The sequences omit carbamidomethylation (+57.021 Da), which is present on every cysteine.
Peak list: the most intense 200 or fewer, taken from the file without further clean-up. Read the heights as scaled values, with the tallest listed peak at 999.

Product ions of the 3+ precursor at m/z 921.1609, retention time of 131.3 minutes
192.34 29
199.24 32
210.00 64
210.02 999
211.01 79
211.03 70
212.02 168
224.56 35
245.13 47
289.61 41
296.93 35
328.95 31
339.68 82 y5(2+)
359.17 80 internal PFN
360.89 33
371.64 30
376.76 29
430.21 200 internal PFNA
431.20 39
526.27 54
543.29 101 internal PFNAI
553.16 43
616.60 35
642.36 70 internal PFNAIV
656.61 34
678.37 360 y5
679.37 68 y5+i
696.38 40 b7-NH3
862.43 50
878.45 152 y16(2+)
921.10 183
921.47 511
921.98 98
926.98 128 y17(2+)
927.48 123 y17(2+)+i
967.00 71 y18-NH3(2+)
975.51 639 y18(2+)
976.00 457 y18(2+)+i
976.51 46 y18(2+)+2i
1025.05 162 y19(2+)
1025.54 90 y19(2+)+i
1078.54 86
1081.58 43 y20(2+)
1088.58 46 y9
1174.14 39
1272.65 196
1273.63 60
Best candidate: AVPFNAIVPPPPSIGTDVPVDPRSYR
Match probability: 90%
Other candidates: n/a
Modifications: none; Elemental formula: C127H197N33O36; Calculated mass: 2760.4599 Da; Observed mass: 2760.461 Da

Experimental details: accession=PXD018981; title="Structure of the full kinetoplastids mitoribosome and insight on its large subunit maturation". The study's record names Leishmania tarentolae and Trypanosoma cruzi cruzi. The protease here was trypsin. Instrument for these spectra: Q Exactive.